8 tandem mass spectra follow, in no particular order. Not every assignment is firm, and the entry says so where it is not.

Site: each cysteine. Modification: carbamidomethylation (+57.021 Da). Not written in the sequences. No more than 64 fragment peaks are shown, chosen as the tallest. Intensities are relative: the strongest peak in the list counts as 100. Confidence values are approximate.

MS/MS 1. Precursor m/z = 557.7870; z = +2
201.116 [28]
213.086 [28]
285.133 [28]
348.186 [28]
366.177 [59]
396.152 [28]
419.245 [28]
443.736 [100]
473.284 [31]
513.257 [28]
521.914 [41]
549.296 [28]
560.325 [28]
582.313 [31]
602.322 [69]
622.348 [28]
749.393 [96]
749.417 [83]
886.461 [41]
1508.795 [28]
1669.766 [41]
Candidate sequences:
- DIHFEGLQR [very high, 99%]
Elemental formula: C49H75N15O15 | Mass error: +2.5 ppm | Intensity explained: 47% | Bond coverage: 4 of 8 | Order not shown by the fragments: D1-I2, G6-R9
Fragment ions:
y(4) 473.284
y(5) +E 602.322
y(6) +F 749.393
y(7) +H 886.461
y(7)++ 443.736
b(3) +DIH 366.177
internal HF 285.133

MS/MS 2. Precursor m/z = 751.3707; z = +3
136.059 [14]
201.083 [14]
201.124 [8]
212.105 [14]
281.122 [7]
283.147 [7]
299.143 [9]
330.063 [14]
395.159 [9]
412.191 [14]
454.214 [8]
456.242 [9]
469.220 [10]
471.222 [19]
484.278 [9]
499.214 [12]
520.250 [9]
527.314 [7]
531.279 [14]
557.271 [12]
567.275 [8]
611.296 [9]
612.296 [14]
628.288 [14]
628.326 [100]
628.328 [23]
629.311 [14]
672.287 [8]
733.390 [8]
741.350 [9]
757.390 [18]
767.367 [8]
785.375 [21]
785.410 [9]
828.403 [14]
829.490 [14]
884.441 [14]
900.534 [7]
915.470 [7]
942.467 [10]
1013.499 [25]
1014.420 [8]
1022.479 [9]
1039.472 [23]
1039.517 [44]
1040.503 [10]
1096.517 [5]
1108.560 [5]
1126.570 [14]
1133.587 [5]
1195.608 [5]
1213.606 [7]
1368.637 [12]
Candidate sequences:
- AEEAGVDLVEISPNAEPPVCR [high, 90%]
Elemental formula: C95H154N26O35S | Mass error: +5.0 ppm | Intensity explained: 46% | Bond coverage: 9 of 20 | Order not shown by the fragments: A1-E2, E3-D7, E10-I11, P13-N14, A15-E16, P18-R21
Fragment ions:
y(4) 531.279
y(5) +P 628.326
y(7) +AE 828.403
y(9) +PN 1039.517
y(9)++ 520.250
y(12) +EIS 1368.637
b(2) +AE 201.083
b(7) 672.287
b(8) +L 785.375
b(9) +V 884.441
b(11) +EI 1126.570
b(12) +S 1213.606
y(5)-NH3 611.296
y(9)-NH3 1022.479
b(8)-H2O 767.367
b(11)-H2O 1108.560
internal IS 201.124
internal PN 212.105
internal PPVC 454.214

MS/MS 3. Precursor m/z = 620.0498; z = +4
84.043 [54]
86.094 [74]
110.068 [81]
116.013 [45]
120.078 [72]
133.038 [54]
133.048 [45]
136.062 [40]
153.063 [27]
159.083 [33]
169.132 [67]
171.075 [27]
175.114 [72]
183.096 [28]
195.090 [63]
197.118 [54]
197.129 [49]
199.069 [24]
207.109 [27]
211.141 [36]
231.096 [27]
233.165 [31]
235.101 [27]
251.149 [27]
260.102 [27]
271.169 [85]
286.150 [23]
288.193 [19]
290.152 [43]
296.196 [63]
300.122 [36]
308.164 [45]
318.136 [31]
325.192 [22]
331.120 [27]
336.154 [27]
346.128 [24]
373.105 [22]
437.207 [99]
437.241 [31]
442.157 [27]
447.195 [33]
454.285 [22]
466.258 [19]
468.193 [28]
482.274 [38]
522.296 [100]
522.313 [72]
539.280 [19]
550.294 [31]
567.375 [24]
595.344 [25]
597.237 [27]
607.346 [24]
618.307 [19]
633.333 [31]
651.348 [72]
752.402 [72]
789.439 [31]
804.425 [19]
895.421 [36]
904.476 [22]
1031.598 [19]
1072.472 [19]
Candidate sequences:
- IPVVWIHGLECTCCTESFIR [high, 90%]
Elemental formula: C109H169N29O31S3 | Mass error: -0.0 ppm | Intensity explained: 26% | Bond coverage: 5 of 19 | Order not shown by the fragments: I1-P2, V3-T12, S17-R20
Fragment ions:
y(4) 522.296
y(5) +E 651.348
y(6) +T 752.402
y(8) +CC 1072.472
b(2) +IP 211.141
y(5)-H2O 633.333
internal PVV 296.196
internal PVVW 482.274
imm(L/I) 86.094
imm(H) 110.068
imm(F) 120.078

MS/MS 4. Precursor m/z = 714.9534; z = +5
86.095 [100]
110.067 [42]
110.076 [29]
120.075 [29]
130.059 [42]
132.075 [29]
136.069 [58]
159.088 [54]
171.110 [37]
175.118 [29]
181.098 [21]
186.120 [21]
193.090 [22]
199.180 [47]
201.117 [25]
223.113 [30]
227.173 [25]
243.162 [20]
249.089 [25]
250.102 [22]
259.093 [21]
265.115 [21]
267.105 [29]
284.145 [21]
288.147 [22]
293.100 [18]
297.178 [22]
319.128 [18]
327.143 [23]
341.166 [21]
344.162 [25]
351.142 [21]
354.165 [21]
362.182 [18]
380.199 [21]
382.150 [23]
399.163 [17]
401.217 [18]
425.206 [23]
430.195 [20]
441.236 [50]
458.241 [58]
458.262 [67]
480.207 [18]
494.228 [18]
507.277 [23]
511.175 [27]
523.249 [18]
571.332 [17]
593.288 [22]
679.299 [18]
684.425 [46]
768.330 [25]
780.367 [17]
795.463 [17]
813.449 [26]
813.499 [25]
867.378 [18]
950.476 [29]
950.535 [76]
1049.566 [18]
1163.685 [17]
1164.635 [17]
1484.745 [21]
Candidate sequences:
- IISSPTWSGLEDEHVSYNAGYTNVHELIPWR [low, 60%]
- anything else [low, 40%]
Fragment ions:
y(1) +R 175.118
y(2)++ +W 181.098
y(3) +P 458.241
y(4) +I 571.332
y(5) +L 684.425
y(6) +E 813.449
y(7) +H 950.535
y(8) +V 1049.566
y(12) 1484.745
b(2) +II 227.173
y(6)-H2O 795.463
a(2) 199.180
internal EDEH 511.175
imm(L/I) 86.095
imm(W) 159.088

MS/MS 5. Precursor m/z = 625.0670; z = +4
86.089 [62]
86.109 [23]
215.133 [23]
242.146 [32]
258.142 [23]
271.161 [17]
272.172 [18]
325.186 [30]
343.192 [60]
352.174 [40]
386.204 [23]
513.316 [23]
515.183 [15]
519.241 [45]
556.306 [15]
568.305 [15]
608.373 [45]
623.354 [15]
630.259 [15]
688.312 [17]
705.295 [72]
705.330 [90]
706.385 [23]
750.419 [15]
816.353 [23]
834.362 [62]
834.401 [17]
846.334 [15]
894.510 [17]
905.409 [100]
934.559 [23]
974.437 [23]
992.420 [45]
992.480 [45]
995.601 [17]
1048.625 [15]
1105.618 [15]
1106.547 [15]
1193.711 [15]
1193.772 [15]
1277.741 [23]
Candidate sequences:
- LQTLGLT(+79.97)QGTVVTISAEGEDEQK [very low, 30%]
- LQT(+79.97)LGLTQGTVVTISAEGEDEQK [very low, 25%]
- LQTLGLTQGT(+79.97)VVTISAEGEDEQK [very low, 20%]
- LQTLGLTQGTVVT(+79.97)ISAEGEDEQK [very low, 10%]
Fragment ions under the best match:
y(4) 519.241
y(6) +GE 705.295
y(7) +E 834.362
y(9) +SA 992.420
b(2) +LQ 242.146
b(3) +T 343.192
b(9) 992.480
y(2)-NH3 258.142
y(3)-H2O 386.204
y(7)-H2O 816.353
b(3)-H2O 325.186
b(6)-H2O 608.373
b(9)-H3PO4 894.510
b(12)-H3PO4 1193.711

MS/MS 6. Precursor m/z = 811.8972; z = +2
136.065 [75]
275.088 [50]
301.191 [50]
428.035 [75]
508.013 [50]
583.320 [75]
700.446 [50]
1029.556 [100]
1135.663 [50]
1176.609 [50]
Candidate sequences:
- DAPYFGFEIPNAPGK [high, 90%]
Elemental formula: C77H107N17O22 | Mass error: +1.3 ppm | Intensity explained: 44% | Bond coverage: 4 of 14 | Order not shown by the fragments: D1-Y4, G6-I9, P10-A12, P13-K15
Fragment ions:
y(3) +PGK 301.191
y(6) +PNA 583.320
y(10) 1029.556
y(11) +F 1176.609

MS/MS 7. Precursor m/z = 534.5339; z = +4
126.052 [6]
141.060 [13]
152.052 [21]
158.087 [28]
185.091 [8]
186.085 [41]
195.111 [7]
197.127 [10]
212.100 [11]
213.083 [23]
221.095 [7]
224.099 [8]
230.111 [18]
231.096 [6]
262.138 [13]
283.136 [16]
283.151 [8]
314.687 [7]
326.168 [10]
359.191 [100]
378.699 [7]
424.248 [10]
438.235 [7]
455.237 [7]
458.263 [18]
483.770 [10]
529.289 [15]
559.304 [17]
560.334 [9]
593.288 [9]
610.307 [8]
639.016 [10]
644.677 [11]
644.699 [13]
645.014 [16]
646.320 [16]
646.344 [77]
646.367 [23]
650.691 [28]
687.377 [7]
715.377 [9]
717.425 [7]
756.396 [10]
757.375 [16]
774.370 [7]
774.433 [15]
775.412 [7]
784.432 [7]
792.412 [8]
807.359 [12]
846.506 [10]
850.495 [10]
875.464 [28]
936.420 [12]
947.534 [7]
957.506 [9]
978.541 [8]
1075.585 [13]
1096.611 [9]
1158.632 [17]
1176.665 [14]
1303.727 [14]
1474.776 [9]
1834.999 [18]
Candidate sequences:
- NAPPPTKPVETQTQSTVPDK [high, 90%]
Elemental formula: C92H151N25O33 | Mass error: +7.4 ppm | Intensity explained: 38% | Bond coverage: 8 of 19 | Order not shown by the fragments: N1-A2, P4-Q12, T13-Q14, D19-K20
Fragment ions:
y(2) +DK 262.138
y(3) +P 359.191
y(4) +V 458.263
y(5) +T 559.304
y(6) +S 646.344
y(8) +TQ 875.464
y(8)++ 438.235
b(2) +NA 186.085
b(3) +P 283.136
y(7)-H2O 756.396
y(7)-NH3 757.375
y(7)-H2O++ 378.699
internal PVE 326.168

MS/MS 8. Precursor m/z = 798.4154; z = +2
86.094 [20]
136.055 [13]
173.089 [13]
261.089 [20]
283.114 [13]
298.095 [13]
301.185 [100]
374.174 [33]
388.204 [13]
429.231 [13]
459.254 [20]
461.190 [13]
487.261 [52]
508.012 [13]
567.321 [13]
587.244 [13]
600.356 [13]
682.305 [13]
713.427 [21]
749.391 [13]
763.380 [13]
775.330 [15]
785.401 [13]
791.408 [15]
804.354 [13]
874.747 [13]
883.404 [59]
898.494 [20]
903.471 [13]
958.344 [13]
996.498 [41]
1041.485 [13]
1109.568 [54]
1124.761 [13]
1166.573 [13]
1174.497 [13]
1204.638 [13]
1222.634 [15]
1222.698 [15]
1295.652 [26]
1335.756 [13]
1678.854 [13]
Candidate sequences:
- MELLLLSNS(+79.97)TLPGK [low, 50%]
- MELLLLSNST(+79.97)LPGK [very low, 30%]
- MELLLLS(+79.97)NSTLPGK [very low, 20%]
Fragment ions under the best match:
y(3) +PGK 301.185
y(6) +S(+79.97)TL 682.305
y(8) +SN 883.404
y(10) +LL 1109.568
y(11) +L 1222.634
b(2) +ME 261.089
b(3) +L 374.174
b(4) +L 487.261
b(6) +LL 713.427
b(11) 1295.652
y(8)-H3PO4 785.401
y(9)-H3PO4 898.494
y(11)-H2O 1204.638
imm(L/I) 86.094

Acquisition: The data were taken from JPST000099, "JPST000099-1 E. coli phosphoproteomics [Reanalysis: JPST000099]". The specimen is from Escherichia coli. The proteins underwent trypsin digestion. MS used: TripleTOF 5600.